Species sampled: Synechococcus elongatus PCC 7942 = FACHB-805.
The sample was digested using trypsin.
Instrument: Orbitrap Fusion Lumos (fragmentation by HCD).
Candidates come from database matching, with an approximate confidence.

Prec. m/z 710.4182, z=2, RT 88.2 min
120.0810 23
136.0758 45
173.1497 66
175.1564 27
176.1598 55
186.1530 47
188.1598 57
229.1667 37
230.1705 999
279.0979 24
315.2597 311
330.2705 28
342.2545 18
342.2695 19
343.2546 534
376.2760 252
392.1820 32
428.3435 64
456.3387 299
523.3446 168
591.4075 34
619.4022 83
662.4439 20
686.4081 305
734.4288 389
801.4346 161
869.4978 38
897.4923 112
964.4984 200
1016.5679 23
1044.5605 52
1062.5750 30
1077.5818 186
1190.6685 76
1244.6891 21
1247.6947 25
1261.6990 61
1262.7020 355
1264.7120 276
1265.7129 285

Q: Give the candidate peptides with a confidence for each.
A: (+229.16)-LLYDYFK(+229.16)
ID confidence: high

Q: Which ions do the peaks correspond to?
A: imm(F) = 120.0810, imm(Y) = 136.0758, intact tag = 230.1705, internal-YD = 279.0979, a1 = 315.2597, b1 = 343.2546, y1 = 376.2760, internal-LYD = 392.1820, a2 = 428.3435, b2 = 456.3387, y2 = 523.3446, a3 = 591.4075, b3 = 619.4022, y3 = 686.4081, b4 = 734.4288, y4 = 801.4346, a5 = 869.4978, b5 = 897.4923, y5 = 964.4984, a6 = 1016.5679, b6 = 1044.5605, y6 = 1077.5818

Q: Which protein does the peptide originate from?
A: glutamate synthase (ferredoxin) (Synpcc7942_0890, Q31PU9), residues 517 to 523; it is shared, with other genes numbering 1.